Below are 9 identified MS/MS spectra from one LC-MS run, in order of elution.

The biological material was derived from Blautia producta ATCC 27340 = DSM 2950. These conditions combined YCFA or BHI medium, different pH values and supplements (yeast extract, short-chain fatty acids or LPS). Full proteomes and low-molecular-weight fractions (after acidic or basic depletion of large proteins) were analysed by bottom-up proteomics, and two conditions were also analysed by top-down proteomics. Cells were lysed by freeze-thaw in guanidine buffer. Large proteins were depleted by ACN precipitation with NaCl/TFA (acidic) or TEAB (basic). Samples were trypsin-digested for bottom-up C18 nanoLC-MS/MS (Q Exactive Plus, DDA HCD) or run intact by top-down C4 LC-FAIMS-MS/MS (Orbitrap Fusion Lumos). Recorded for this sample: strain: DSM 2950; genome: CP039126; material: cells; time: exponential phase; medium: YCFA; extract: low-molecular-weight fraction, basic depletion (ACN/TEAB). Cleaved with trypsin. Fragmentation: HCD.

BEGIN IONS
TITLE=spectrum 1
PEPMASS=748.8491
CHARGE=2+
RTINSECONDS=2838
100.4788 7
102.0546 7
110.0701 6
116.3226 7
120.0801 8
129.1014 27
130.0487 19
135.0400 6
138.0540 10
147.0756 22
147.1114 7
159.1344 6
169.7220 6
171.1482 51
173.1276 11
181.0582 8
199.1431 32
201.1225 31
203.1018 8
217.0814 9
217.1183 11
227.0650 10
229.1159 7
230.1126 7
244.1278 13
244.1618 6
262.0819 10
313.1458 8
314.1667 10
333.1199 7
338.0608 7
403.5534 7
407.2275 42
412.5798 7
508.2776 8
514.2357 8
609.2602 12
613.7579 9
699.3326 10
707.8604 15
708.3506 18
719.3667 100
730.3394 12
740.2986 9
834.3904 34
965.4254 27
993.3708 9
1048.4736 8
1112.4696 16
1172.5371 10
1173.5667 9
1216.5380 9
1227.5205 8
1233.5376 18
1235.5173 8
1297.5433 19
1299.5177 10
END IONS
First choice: VVANM[Oxidation]MDPNTPYK at M+1
P(correct): 0.98
Fragment matches: 129.1014 y1-18; 147.1114 y1; 171.1482 a2; 199.1431 b2; 262.0819 internal-NM[Oxidation]; 313.1458 internal-PNT; 333.1199 internal-ANM[Oxidation]; 407.2275 y3; 508.2776 y4; 514.2357 b5-17; 613.7579 y10^2; 719.3667 y6; 834.3904 y7; 965.4254 y8; 1048.4736 y9-64; 1112.4696 y9; 1297.5433 y11

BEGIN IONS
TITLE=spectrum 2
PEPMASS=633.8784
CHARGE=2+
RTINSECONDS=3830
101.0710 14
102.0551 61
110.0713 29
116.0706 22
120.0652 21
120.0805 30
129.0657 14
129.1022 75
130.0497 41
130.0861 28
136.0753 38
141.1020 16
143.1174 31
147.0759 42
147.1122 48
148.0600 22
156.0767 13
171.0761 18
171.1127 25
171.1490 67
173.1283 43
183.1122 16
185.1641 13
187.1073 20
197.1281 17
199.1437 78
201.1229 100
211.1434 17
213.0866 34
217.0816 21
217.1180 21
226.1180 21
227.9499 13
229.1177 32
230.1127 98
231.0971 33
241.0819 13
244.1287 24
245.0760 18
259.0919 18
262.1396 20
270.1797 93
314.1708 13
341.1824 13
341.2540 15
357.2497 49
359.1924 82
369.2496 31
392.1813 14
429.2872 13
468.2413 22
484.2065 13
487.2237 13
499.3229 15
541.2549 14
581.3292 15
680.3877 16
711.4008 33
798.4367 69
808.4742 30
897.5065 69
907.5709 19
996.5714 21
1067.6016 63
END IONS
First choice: VVAVVSPDAAPIK at M+1
P(correct): 0.99
Fragment matches: 129.1022 y1-18; 130.0861 y1-17; 147.1122 y1; 171.1490 a2; 199.1437 b2; 270.1797 b3; 341.2540 a4; 357.2497 y3; 369.2496 b4; 499.3229 y5; 711.4008 y7; 798.4367 y8; 897.5065 y9; 996.5714 y10; 1067.6016 y11

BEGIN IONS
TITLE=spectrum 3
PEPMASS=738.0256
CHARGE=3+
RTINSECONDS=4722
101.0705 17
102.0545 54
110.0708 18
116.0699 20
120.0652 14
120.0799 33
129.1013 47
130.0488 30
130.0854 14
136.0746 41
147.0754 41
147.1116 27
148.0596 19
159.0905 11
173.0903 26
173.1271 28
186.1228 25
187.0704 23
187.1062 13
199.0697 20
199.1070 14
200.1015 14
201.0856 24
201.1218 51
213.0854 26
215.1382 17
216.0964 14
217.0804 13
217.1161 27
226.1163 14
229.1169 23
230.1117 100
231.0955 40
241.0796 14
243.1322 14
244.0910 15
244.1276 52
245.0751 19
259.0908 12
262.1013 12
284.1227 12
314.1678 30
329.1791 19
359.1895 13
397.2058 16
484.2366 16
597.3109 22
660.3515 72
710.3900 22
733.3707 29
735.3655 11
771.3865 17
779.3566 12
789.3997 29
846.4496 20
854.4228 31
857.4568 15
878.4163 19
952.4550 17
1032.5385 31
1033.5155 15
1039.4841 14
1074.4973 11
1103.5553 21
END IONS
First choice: ALHQFLFGEESYEPSETVK at M+1
P(correct): 0.90
Fragment matches: 101.0705 Imm-Q; 102.0545 Imm-E; 110.0708 Imm-H; 120.0799 Imm-F; 129.1013 y1-18; 130.0854 y1-17; 136.0746 Imm-Y; 147.1116 y1; 597.3109 b5; 660.3515 y6; 710.3900 b6; 771.3865 y7-18; 789.3997 y7; 857.4568 b7; 952.4550 y8; 1039.4841 y9

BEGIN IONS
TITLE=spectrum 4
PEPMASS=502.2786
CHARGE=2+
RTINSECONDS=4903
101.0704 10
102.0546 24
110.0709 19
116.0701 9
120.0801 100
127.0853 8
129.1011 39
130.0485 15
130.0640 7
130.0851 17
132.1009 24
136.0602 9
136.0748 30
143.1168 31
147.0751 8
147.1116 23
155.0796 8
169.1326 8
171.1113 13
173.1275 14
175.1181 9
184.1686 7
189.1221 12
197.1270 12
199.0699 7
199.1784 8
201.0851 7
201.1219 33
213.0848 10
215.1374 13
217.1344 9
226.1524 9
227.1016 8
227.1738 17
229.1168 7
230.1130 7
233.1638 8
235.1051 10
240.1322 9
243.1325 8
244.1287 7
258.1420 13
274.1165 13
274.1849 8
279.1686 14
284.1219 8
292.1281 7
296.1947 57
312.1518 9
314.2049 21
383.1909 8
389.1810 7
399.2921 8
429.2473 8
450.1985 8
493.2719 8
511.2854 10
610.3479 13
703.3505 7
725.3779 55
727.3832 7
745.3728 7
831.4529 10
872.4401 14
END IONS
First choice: KPDVAVDFL
P(correct): 0.98
Fragment matches: 120.0801 Imm-F; 132.1009 y1; 226.1524 b2; 279.1686 y2; 312.1518 internal-PDV; 383.1909 internal-PDVA; 493.2719 y4; 511.2854 b5; 610.3479 b6; 725.3779 b7; 872.4401 b8

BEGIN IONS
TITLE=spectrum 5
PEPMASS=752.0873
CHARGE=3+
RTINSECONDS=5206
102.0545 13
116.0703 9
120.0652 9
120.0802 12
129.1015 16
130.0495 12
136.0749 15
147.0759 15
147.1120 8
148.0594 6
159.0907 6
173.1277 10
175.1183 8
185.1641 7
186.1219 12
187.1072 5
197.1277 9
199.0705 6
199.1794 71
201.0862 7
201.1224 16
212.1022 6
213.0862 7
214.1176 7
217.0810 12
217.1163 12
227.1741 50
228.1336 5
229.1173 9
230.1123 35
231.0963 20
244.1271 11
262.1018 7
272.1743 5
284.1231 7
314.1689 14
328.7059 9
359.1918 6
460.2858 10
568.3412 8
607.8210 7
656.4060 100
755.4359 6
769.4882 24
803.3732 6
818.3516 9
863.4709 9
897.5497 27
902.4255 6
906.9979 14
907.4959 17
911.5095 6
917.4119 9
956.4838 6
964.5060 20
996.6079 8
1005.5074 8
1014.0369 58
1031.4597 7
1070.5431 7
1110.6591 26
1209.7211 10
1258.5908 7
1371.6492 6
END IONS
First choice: IIVDSSEGDKVNVQLPVTAIR at M+1
P(correct): 0.99
Fragment matches: 102.0545 Imm-E; 173.1277 internal-VT-28; 175.1183 y1; 186.1219 internal-VN-28; 197.1277 internal-PV; 199.0705 internal-SE-18; 199.1794 a2; 201.1224 internal-VT; 214.1176 internal-VN; 217.0810 internal-SE; 227.1741 b2; 228.1336 internal-VQ; 244.1271 internal-DK; 328.7059 y6^2; 460.2858 y4; 656.4060 y6; 755.4359 y14^2; 769.4882 y7; 863.4709 y16^2; 897.5497 y8; 906.9979 y17^2; 907.4959 y17^2+i; 964.5060 y18^2; 996.6079 y9; 1014.0369 y19^2; 1110.6591 y10; 1209.7211 y11

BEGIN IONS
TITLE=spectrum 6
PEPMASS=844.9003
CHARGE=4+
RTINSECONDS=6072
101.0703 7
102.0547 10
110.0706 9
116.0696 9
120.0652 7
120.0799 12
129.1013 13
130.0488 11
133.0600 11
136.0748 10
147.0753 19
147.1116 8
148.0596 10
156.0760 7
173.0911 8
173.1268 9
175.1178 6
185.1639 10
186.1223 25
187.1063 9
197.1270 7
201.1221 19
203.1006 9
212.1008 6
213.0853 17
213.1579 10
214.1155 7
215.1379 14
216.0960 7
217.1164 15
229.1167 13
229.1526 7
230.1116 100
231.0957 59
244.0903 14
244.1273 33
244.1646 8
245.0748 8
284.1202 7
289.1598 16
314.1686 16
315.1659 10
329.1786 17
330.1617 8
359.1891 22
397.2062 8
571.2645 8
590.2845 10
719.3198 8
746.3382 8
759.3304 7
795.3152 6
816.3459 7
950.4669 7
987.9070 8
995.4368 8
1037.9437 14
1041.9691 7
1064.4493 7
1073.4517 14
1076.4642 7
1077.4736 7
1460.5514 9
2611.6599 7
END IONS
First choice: AGDVDIALTSATIATNDIDGM[Oxidation]HVEEVESVDNR at M+3
P(correct): 0.90
Fragment matches: 101.0703 a2; 102.0547 Imm-E; 110.0706 Imm-H; 175.1178 y1; 216.0960 a3; 244.0903 b3; 289.1598 y2; 571.2645 b6; 590.2845 y5; 719.3198 y6; 816.3459 y14^2; 1037.9437 y18^2; 1064.4493 y19-18^2; 1073.4517 y19^2; 1076.4642 y9; 1077.4736 y9+i

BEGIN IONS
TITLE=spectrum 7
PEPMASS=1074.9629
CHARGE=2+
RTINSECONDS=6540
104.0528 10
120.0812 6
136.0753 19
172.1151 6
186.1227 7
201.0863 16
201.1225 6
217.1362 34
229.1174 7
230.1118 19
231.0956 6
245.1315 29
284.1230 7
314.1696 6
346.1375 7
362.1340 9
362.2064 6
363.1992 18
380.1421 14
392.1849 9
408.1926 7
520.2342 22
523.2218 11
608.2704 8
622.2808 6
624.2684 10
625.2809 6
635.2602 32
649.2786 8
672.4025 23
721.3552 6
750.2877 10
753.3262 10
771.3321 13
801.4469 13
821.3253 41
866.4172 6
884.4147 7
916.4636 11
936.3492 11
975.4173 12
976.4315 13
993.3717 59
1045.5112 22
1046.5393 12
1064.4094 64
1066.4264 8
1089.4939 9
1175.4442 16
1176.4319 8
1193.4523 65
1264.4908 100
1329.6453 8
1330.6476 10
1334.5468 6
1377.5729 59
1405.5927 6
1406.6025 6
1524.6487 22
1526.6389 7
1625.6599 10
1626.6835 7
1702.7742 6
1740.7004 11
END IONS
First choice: MLYDTFLAEAGDADDRESE at M+1
P(correct): 0.99
Fragment matches: 104.0528 Imm-M; 120.0812 Imm-F; 136.0753 Imm-Y; 201.0863 internal-AE; 217.1362 a2; 245.1315 b2; 314.1696 internal-LAE; 362.1340 internal-YDT-18; 362.2064 internal-TFL; 380.1421 internal-YDT; 408.1926 b3; 520.2342 y4; 523.2218 b4; 624.2684 b5; 635.2602 y5; 750.2877 y6; 753.3262 b6-18; 771.3321 b6; 821.3253 y7; 866.4172 b7-18; 884.4147 b7; 936.3492 y8; 993.3717 y9; 1064.4094 y10; 1175.4442 y11-18; 1176.4319 y11-17; 1193.4523 y11; 1264.4908 y12; 1377.5729 y13; 1524.6487 y14; 1740.7004 y16

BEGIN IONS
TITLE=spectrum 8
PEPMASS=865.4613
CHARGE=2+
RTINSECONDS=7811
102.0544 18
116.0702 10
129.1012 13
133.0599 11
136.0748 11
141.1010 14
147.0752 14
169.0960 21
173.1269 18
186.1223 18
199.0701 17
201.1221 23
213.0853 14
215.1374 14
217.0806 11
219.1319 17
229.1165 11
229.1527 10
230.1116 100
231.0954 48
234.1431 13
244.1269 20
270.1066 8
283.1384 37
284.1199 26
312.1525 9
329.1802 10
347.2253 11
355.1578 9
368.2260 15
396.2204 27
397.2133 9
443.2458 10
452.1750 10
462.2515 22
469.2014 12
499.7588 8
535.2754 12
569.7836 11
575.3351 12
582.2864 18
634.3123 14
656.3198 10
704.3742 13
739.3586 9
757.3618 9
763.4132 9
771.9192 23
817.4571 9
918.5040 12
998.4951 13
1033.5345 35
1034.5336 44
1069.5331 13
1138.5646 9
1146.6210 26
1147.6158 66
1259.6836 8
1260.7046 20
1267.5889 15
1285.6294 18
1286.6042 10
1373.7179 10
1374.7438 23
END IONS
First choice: ADPANLLDTIEIDLSK at M+2
P(correct): 0.99
Fragment matches: 102.0544 Imm-E; 129.1012 y1-18; 234.1431 y2; 283.1384 internal-PAN; 284.1199 b3; 347.2253 y3; 355.1578 b4; 396.2204 internal-PANL; 443.2458 internal-LLDT; 452.1750 b5-17; 462.2515 y4; 469.2014 b5; 575.3351 y5; 582.2864 b6; 704.3742 y6; 817.4571 y7; 918.5040 y8; 1033.5345 y9; 1034.5336 y9+i; 1146.6210 y10; 1147.6158 y10+i; 1259.6836 y11

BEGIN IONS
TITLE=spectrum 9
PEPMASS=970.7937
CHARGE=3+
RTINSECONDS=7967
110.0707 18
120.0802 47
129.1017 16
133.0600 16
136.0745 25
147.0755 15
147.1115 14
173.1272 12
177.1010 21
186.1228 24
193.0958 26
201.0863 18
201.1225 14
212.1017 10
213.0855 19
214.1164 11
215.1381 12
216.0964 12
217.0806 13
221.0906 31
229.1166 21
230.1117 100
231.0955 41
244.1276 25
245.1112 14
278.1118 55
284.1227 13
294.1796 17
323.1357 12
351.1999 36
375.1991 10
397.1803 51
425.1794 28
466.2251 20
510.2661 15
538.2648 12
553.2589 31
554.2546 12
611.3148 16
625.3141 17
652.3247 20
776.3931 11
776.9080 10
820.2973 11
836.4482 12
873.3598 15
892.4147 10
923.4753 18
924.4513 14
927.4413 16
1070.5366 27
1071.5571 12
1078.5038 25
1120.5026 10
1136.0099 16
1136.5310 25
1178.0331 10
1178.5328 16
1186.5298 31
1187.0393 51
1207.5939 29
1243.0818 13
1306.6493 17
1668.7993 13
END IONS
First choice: GYGFITDSNTGEDVFVHFSAIVSN[Deamidated]GFK at M+1
P(correct): 0.90
Fragment matches: 110.0707 Imm-H; 120.0802 Imm-F; 129.1017 y1-18; 136.0745 Imm-Y; 147.1115 y1; 193.0958 a2; 215.1381 internal-IT; 216.0964 internal-NT; 217.0806 internal-TD; 221.0906 b2; 278.1118 b3; 294.1796 y2; 351.1999 y3; 425.1794 b4; 466.2251 y4; 510.2661 a5; 538.2648 b5; 553.2589 y5; 652.3247 y6; 776.9080 y14^2; 836.4482 y8; 923.4753 y9; 927.4413 y17^2; 1070.5366 y10; 1078.5038 y20^2; 1120.5026 b21-18^2; 1136.0099 y21^2; 1178.0331 y22-17^2; 1178.5328 y22-17^2+i; 1186.5298 y22^2; 1187.0393 y22^2+i; 1207.5939 y11; 1243.0818 y23^2; 1306.6493 y12